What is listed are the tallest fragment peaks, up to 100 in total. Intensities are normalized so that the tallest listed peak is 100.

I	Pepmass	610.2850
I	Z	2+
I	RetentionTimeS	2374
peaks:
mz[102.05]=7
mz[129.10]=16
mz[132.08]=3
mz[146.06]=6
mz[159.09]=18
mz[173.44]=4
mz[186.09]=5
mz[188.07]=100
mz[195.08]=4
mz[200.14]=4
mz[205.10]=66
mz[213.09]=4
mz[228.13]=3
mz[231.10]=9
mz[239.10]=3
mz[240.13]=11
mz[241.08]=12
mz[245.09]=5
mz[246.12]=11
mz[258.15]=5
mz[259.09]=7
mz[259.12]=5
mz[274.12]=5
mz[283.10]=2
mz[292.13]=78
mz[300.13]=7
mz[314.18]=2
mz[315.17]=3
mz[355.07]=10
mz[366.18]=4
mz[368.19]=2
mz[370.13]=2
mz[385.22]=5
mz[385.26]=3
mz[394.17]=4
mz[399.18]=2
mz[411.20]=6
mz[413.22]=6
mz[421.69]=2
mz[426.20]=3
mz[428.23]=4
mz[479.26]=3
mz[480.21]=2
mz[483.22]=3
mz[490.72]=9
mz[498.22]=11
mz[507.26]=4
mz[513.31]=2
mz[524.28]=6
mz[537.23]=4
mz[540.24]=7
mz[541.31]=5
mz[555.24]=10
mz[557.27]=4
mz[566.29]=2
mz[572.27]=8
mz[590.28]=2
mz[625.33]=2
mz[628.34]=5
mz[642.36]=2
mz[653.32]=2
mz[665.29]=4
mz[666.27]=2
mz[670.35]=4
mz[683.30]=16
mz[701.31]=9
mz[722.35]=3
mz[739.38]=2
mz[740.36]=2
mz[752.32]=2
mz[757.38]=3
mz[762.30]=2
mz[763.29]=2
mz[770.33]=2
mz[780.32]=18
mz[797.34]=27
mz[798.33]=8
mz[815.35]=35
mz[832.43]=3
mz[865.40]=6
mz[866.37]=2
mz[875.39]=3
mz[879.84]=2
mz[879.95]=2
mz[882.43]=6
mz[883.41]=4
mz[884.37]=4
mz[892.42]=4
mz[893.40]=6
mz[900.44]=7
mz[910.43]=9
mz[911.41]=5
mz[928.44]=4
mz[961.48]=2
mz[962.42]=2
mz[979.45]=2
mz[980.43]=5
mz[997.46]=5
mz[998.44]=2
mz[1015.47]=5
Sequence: EEEKGQNISW (confidence 99%)
Share of listed intensity explained: 53%; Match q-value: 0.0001; Neutral mass: 1218.555 Da
Peak labels:
  205.10 y1
  292.13 y2
  832.43 y7
  961.48 y8
  259.09 b2
  701.31 b6
  815.35 b7
  928.44 b8
  1015.47 b9
  274.12 y2-H2O
  241.08 b2-H2O
  370.13 b3-H2O
  498.22 b4-H2O
  555.24 b5-H2O
  683.30 b6-H2O
  797.34 b7-H2O
  798.33 b7-NH3
  399.18 b7-H2O++
  910.43 b8-H2O
  911.41 b8-NH3
  997.46 b9-H2O
  998.44 b9-NH3
  102.05 a1
  231.10 a2
  900.44 a8
  186.09 internal GQ
  200.14 internal NI-CO
  228.13 internal NI
  240.13 internal EK-H2O
  258.15 internal EK
  300.13 internal GQN
  314.18 internal KGQ
  315.17 internal EKG
  413.22 internal GQNI
  428.23 internal KGQN
  159.09 Imm-W

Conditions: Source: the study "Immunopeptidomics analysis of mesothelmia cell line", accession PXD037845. Sample origin: Homo sapiens. Sample preparation did not include digestion with a protease. MS used: Orbitrap Fusion.